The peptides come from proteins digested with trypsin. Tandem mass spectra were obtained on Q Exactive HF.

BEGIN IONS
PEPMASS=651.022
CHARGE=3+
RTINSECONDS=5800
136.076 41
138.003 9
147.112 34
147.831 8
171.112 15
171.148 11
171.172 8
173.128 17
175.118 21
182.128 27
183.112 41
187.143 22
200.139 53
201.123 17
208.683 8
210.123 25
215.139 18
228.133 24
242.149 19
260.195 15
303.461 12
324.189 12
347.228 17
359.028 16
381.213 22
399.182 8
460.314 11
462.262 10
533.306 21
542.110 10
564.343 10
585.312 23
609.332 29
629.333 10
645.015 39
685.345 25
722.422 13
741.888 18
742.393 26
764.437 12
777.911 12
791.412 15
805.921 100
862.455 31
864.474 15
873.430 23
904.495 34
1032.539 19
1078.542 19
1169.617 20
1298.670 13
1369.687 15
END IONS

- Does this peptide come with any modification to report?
  No modifications to list.

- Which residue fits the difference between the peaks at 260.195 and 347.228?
  The gap is 87.033, which matches serine (S), residue mass 87.032.

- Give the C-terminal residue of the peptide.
  Lysine, written K.

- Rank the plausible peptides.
  QVIGAIAEHQLDSELSLK, probability 99%

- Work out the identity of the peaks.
  147.11	y1+
171.11	IG internal
173.13	LS-CO internal
183.11	LS-H2O internal
200.14	a2+
201.12	LS internal
210.12	b2-H2O+
228.13	b2+
242.15	QL internal
260.20	y2+
324.19	b3-NH3+
347.23	y3+
381.21	b4-NH3+
460.31	y4+
564.34	b6-H2O+
585.31	y10++
629.33	b12-H2O++
645.02	parent-H2O+++
685.35	y12++
741.89	y13++
742.39	y13++ 13C
764.44	b8-H2O+
791.41	y7+
805.92	y15++
862.46	y16++
904.50	y8+
1032.54	y9+
1169.62	y10+
1298.67	y11+
1369.69	y12+
Probably mixed in: M[Oxidation]FIHTVQPGDSLFSISR/3 at m/z 651.00, with y1+ 175.12, y4+ 462.26, y5+ 609.33, b7+ 873.43, y10+ 1078.54